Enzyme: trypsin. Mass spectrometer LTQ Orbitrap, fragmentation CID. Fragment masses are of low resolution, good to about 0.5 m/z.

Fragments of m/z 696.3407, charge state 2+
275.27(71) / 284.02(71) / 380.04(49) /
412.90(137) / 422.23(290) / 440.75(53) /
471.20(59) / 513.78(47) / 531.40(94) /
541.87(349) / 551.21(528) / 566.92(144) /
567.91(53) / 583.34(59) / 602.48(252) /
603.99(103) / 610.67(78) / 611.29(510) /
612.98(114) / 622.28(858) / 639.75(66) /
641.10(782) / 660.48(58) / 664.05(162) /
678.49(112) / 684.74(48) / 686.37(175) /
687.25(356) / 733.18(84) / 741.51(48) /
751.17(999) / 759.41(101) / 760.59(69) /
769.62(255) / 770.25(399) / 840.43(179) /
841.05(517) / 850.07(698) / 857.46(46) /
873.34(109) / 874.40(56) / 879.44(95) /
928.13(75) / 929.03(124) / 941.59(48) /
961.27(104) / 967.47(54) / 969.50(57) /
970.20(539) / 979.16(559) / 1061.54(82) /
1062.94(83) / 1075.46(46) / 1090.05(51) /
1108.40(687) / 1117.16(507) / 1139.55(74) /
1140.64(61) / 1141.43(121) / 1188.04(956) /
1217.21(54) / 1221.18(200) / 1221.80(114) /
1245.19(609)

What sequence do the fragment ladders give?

At charge 2+, a precursor m/z of 696.3407 gives a neutral mass of 1390.667 Da.

Starting from water plus a proton (19.018), the y series reads from the C-terminus:
y? 422.23: +403.21 = a stretch that the mass alone does not identify
y? 551.21: +128.98 = E
y? 622.28: +71.07 = A
y? 751.17: +128.89 = E
y? 850.07: +98.90 = V
y? 979.16: +129.09 = E
y? 1108.40: +129.24 = E
y? 1221.18: +112.78 = L/I
Interval from the last y ion to the full peptide (MH+): 170.49 = possibly A + V, or G + L/I (order not shown)

b-ion ladder, read starting at the N-terminus, from a single proton (1.007):
b? 284.02: +283.01 = possibly P + W (order not shown)
b? 412.90: +128.88 = E
b? 541.87: +128.97 = E
b? 641.10: +99.23 = V
b? 770.25: +129.15 = E
b? 841.05: +70.80 = A
b? 970.20: +129.15 = E
b? 1117.16: +146.96 = a mass that would fit F, or M(+15.99)
b? 1245.19: +128.03 = possibly K/Q, or A + G (order not shown)
Gap between the last b ion and the whole peptide (MH+, less water): 128.47 = K/Q

The steps fix (170.49 Da)LEEVEAE(146.96 Da)(128.03 Da)(K/Q), where a mass stands for residues that they leave open. L = Leu or Ile.

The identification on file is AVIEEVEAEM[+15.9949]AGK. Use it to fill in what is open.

AV weighs 170.106, for the gap of 170.49.
M[+15.9949] weighs 147.035, for the gap of 146.96.
AG weighs 128.059, for the gap of 128.03.
Its calculated mass is 1390.665 Da, and the precursor gives 1390.667.

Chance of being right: 0.99
Assignments: 422.23 is y4; 551.21 is y5; 622.28 is y6; 751.17 is y7; 850.07 is y8; 979.16 is y9; 1108.40 is y10; 1221.18 is y11; 611.29 is y11^2; 660.48 is y12^2; 284.02 is b3; 412.90 is b4; 541.87 is b5; 641.10 is b6; 770.25 is b7; 841.05 is b8; 970.20 is b9; 1117.16 is b10; 1245.19 is b12; 603.99 is y6-H2O; 733.18 is y7-H2O; 961.27 is y9-H2O; 687.25 is prec-H2O^2